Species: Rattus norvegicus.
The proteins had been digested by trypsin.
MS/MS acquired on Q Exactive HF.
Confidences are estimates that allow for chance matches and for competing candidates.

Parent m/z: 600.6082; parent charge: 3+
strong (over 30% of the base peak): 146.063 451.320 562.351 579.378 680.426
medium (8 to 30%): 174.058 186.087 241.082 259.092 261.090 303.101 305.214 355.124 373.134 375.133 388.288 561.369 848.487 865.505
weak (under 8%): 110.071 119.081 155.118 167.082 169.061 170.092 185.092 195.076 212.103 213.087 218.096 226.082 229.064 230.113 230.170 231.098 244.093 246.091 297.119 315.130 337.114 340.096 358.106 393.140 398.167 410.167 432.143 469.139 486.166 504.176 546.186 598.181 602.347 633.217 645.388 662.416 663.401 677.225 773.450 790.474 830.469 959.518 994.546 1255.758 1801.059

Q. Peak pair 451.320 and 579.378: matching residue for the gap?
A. The interval measures 128.058 and matches glutamine (Q), residue mass 128.059.

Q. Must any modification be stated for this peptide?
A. Yes. The peptide carries the following: acetylation on the N-terminus and a TMTpro tag on K12.

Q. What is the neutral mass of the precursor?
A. (m/z − 1.00728) × 3 = 1798.803 Da.

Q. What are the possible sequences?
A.
#1 (+42.01)-MEENMEEGQTQK(+304.21): very strong, 99%

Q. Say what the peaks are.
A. y_1 +K(+304.21) (451.320), y_2 +Q (579.378), y_3 +T (680.426), y_5 +GQ (865.505), y_6 +E (994.546), b_1 +(+42.01)-M (174.058), b_2 +E (303.101), b_3 +E (432.143), b_4 +N (546.186), b_5 +M (677.225), y_2-H2O (561.369), y_2-NH3 (562.351), y_3-H2O (662.416), y_3-NH3 (663.401), y_4-H2O (790.474), y_5-NH3 (848.487), a_1 (146.063), int. GQ (186.087), int. QT-H2O (212.103), int. NM-CO (218.096), int. EN-H2O (226.082), int. QT (230.113), int. EE-CO (231.098), int. EE-H2O (241.082), int. EN (244.093), int. NM (246.091), int. EE (259.092), int. ME (261.090), int. EGQ-H2O (297.119), int. EGQ (315.130), int. EEN-H2O (355.124), int. EEN (373.134), int. ENM (375.133), int. EENM (504.176), cleaved tag (305.214)

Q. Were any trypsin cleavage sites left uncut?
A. No, none.